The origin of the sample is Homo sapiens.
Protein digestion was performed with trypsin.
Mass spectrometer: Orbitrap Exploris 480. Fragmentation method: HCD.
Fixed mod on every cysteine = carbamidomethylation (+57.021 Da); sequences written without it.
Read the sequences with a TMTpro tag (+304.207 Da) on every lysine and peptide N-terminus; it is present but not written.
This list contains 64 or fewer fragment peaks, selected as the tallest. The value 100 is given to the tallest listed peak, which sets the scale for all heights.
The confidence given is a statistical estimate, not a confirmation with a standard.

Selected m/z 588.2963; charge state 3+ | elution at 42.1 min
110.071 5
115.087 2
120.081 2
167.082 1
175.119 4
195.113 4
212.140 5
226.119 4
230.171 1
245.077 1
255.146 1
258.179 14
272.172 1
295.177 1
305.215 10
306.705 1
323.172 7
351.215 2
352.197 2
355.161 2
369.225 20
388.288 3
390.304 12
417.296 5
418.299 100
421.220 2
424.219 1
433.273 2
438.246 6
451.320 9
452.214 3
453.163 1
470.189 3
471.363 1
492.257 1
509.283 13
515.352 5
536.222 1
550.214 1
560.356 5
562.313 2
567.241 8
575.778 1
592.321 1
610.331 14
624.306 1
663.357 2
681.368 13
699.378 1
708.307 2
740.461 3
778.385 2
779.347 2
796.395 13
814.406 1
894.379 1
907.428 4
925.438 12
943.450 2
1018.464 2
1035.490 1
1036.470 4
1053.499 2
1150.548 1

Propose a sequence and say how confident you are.
LPPQEDATAS(ph)PPR
Est. probability: 0.99

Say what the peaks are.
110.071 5 none
115.087 2 none
120.081 2 none
167.082 1 none
175.119 4 y1
195.113 4 int(PP)
212.140 5 none
226.119 4 int(PQ)
230.171 1 none
245.077 1 int(ED)
255.146 1 y2-NH3
258.179 14 none
272.172 1 y2
295.177 1 none
305.215 10 intact tag
306.705 1 none
323.172 7 int(PPQ)
351.215 2 y3-H2O
352.197 2 y3-NH3
355.161 2 int(PQE)
369.225 20 y3
388.288 3 none
390.304 12 a1
417.296 5 none
418.299 100 b1
421.220 2 none
424.219 1 none
433.273 2 none
438.246 6 y4-H3PO4
451.320 9 none
452.214 3 int(PPQE)
453.163 1 none
470.189 3 int(PQED)
471.363 1 none
492.257 1 none
509.283 13 y5-H3PO4
515.352 5 b2
536.222 1 y4
550.214 1 none
560.356 5 none
562.313 2 none
567.241 8 y10-H2O^2
575.778 1 y11-H3PO4^2
592.321 1 none
610.331 14 y6-H3PO4
624.306 1 y12-H3PO4^2
663.357 2 none
681.368 13 y7-H3PO4
699.378 1 none
708.307 2 y6
740.461 3 b4
778.385 2 none
779.347 2 y7
796.395 13 y8-H3PO4
814.406 1 none
894.379 1 y8
907.428 4 none
925.438 12 y9-H3PO4
943.450 2 none
1018.464 2 none
1035.490 1 none
1036.470 4 none
1053.499 2 y10-H3PO4
1150.548 1 y11-H3PO4